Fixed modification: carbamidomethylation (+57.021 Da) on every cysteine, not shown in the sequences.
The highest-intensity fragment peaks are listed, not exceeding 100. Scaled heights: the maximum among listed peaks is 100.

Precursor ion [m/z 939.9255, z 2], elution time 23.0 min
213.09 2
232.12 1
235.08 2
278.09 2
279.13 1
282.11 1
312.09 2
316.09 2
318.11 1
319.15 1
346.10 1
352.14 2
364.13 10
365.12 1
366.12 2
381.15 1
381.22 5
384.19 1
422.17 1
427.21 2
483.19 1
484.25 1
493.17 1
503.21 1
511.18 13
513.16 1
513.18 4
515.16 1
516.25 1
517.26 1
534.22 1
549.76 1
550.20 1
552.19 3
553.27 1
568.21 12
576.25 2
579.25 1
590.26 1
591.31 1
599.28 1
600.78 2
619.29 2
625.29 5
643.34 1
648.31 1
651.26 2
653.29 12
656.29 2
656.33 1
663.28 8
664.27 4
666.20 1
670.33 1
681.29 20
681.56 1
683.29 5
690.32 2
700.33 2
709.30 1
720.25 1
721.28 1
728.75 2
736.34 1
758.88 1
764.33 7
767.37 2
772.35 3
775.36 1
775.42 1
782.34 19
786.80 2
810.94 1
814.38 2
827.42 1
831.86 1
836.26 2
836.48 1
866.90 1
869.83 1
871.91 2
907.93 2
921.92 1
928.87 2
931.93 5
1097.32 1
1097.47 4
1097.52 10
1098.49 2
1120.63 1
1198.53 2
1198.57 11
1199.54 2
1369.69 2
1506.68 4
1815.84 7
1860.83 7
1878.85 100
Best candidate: M[+15.9949]SEFGITPDLFDEYAK (prob. 99%)
Mods: oxidation on M1
Monoisotopic mass: 1877.8393 Da
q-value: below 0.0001
Protein: Iron-containing alcohol dehydrogenase (Amuc_1911, B2UNK9)
Organism: Akkermansia muciniphila
Neutral mass: 1877.836 Da
What each peak is:
235.08  b2
346.10  b3-H2O
381.22  y3
483.19  a4
493.17  b4-H2O
511.18  b4
550.20  b5-H2O
568.21  b5
625.29  y5
653.29  a6
656.33  y11 2+
663.28  b6-H2O
681.29  b6
764.33  b7-H2O
772.35  y6
782.34  b7
814.38  y14-NH3 2+
907.93  precursor-CH4SO 2+
1097.52  y9
1198.57  y10
1878.85  precursor

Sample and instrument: The material is from Akkermansia muciniphila ATCC BAA-835. The peptides come from proteins digested with trypsin. Spectrometer: timsTOF Pro.